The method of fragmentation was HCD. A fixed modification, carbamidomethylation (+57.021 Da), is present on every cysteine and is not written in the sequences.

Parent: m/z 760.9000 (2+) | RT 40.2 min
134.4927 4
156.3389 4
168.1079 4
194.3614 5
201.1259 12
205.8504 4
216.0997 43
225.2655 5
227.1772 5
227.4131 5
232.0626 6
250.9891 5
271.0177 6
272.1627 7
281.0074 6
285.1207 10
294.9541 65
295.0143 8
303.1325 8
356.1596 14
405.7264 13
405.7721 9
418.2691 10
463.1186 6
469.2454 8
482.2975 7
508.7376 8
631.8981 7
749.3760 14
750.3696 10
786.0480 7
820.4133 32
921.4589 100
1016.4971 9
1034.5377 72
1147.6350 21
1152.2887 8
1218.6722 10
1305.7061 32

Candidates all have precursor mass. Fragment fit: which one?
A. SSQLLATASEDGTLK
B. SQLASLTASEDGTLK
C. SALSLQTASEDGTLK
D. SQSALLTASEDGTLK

Final answer: D, SQSALLTASEDGTLK. Matched b and y ions by option: 6 for A, 7 for B, 5 for C and 10 for D.

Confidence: very strong
Fragment matches: 418.2691 [y4]; 749.3760 [y7]; 820.4133 [y8]; 921.4589 [y9]; 1034.5377 [y10]; 1147.6350 [y11]; 1218.6722 [y12]; 1305.7061 [y13]; 216.0997 [b2]; 303.1325 [b3]; 285.1207 [b3-H2O]; 356.1596 [b4-H2O]; 469.2454 [b5-H2O]; 227.1772 [int(LL)]; 272.1627 [int(SAL)]